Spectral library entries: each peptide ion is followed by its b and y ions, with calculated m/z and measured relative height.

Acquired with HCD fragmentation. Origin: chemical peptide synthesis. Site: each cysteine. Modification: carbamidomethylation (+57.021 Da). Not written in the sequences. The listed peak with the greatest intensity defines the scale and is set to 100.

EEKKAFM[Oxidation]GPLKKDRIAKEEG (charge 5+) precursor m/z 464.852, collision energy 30
349.193=11% [y9(3+)]; 391.891=11% [y10(3+)]; 401.725=11% [y7(2+)]; 459.238=32% [y8(2+)]
461.937=11% [y12(3+)]; 480.944=26% [y13(3+)]; 523.285=100% [y9(2+)]; 529.956=21% [y14(3+)]
578.978=16% [y15(3+)]; 587.333=47% [y10(2+)]; 602.657=11% [y16(3+)]; 643.875=11% [y11(2+)]
645.356=11% [y17(3+)]; 692.401=5% [y12(2+)]; 720.912=11% [y13(2+)]

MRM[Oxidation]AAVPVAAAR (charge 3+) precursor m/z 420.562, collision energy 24
175.119=3% [y1]; 246.156=2% [y2]; 253.614=4% [b4(2+)]; 289.133=18% [b5(2+)]
292.679=90% [y6(2+)]; 317.193=7% [y3]; 338.667=4% [b6(2+)]; 342.214=1% [y7(2+)]
387.193=8% [b7(2+)]; 388.230=56% [y4]; 435.184=1% [b3]; 487.299=24% [y5]
506.221=7% [b4]; 577.258=48% [b5]; 584.352=100% [y6]; 676.327=65% [b6]
683.420=2% [y7]

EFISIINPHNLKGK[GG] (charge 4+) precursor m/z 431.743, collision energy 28
261.156=9% [y1]; 277.118=16% [b2]; 303.175=1% [y7(3+)]; 318.177=10% [y2]
378.884=3% [y9(3+)]; 390.202=2% [b3]; 405.733=45% [y6(2+)]; 416.579=3% [y10(3+)]
445.589=3% [y11(3+)]; 446.272=6% [y3]; 454.259=97% [y7(2+)]; 477.234=2% [b4]
511.281=30% [y8(2+)]; 559.356=5% [y4]; 567.823=100% [y9(2+)]; 624.365=15% [y10(2+)]
667.881=39% [y11(2+)]; 673.399=18% [y5]; 810.458=7% [y6]; 817.445=1% [b7]
907.511=24% [y7]; 1021.554=3% [y8]

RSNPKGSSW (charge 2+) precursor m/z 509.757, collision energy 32
205.097=73% [y1]; 292.129=96% [y2]; 320.680=8% [b6(2+)]; 358.183=85% [b3]
364.196=38% [b7(2+)]; 407.712=36% [b8(2+)]; 436.183=6% [y4]; 455.236=17% [b4]
564.278=9% [y5]; 583.331=100% [b5]; 640.353=35% [b6]; 661.330=20% [y6]
727.385=47% [b7]; 814.417=24% [b8]; 862.405=7% [y8]